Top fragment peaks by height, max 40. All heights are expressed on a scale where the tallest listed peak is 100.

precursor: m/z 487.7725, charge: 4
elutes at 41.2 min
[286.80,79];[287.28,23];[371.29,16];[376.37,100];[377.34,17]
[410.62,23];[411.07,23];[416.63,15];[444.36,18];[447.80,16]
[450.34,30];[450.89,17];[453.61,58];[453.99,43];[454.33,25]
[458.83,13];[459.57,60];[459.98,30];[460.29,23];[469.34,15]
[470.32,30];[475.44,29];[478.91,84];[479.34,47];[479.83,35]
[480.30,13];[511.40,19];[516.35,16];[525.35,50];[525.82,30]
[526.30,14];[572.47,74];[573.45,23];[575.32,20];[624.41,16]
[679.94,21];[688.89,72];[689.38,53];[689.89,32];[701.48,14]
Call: [TMT6plex]-MVN[Deamidated]HSLHPTEPVK[TMT6plex]
Reliability: probable
Formula: C81[13C]8H144N20[15N]2O24S
Monoisotopic mass: 1947.0654 Da
Precursor mass error: -2.3 ppm
Matched intensity: 47%
Bond coverage: 7 of 12
Assigned peaks: 286.80: y3 2+, 376.37: y1, 377.34: y1 iso1, 447.80: b6-H2O 2+, 450.34: y6 2+, 459.98: b10 3+, 460.29: b2, 475.44: y2, 516.35: b7-H2O 2+, 525.35: b7 2+, 572.47: y3, 573.45: y3 iso1, 575.32: b3, 624.41: b9 2+, 679.94: b10-H2O 2+, 688.89: b10 2+, 701.48: y4

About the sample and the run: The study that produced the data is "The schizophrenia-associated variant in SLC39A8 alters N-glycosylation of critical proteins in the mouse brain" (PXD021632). Proteolysis was carried out with trypsin. For these measurements the instrument was Orbitrap Fusion Lumos and fragmentation was done by CID. Expect fragment mass errors of up to 0.5 m/z.